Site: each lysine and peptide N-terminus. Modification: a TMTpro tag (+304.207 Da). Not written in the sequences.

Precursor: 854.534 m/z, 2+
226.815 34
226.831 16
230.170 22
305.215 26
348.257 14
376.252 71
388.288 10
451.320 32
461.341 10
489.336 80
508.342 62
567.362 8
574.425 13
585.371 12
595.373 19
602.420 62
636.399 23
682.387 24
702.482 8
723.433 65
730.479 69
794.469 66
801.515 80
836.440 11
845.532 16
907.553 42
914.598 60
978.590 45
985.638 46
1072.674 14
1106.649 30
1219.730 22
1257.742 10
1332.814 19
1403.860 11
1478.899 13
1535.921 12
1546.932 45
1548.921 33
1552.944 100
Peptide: ALLQALASQGK (prob. 99%)
Modifications: only the fixed ones
Elemental formula: C64[13C]14H136N16[15N]4O21
Calculated monoisotopic mass: 1707.0540 Da
Matched intensity: 73%
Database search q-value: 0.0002
Order not fixed by the main ion series: none
Labelled peaks:
226.815 34 none
226.831 16 none
230.170 22 none
305.215 26 intact tag
348.257 14 a1
376.252 71 b1
388.288 10 none
451.320 32 y1
461.341 10 a2
489.336 80 b2
508.342 62 y2
567.362 8 none
574.425 13 a3
585.371 12 none
595.373 19 none
602.420 62 b3
636.399 23 y3
682.387 24 none
702.482 8 a4
723.433 65 y4
730.479 69 b4
794.469 66 y5
801.515 80 b5
836.440 11 none
845.532 16 p-H2O 2+
907.553 42 y6
914.598 60 b6
978.590 45 y7
985.638 46 b7
1072.674 14 b8
1106.649 30 y8
1219.730 22 y9
1257.742 10 b10
1332.814 19 y10
1403.860 11 none
1478.899 13 none
1535.921 12 none
1546.932 45 none
1548.921 33 none
1552.944 100 none

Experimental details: The sample was digested using trypsin. Recorded on Orbitrap Fusion Lumos.